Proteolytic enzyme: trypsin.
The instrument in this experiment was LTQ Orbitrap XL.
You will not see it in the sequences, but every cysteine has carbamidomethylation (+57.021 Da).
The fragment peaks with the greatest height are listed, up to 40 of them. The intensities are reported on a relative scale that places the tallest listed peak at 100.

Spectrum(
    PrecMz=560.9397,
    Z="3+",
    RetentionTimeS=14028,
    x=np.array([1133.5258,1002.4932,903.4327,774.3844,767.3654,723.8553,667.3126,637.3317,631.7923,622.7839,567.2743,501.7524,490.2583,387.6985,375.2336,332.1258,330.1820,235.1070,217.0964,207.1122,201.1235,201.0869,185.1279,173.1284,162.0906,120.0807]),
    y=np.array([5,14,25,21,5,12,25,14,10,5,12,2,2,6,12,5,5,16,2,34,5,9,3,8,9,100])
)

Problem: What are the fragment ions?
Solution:
y3 +LSR	375.2336
y4 +D	490.2583
y5 +F	637.3317
y6 +H	774.3844
y6^2	387.6985
y7 +E	903.4327
y8 +V	1002.4932
y8^2	501.7524
y9 +M	1133.5258
y9^2	567.2743
y10^2 +E	631.7923
y11^2 +A	667.3126
y12^2 +L	723.8553
y13^2 +S	767.3654
b2 +FS	235.1070
y10-H2O^2	622.7839
b2-H2O	217.0964
b3-H2O	330.1820
a2	207.1122
int. SL-CO	173.1284
int. LA	185.1279
int. AE	201.0869
int. SL	201.1235
int. AEM	332.1258
imm F	120.0807

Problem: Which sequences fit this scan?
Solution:
- FSLAEMVEHFDLSR	99%

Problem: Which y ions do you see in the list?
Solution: y3, y4, y5, y6, y7, y8, y9, y10, y11, y12 and y13.

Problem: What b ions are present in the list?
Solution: b2.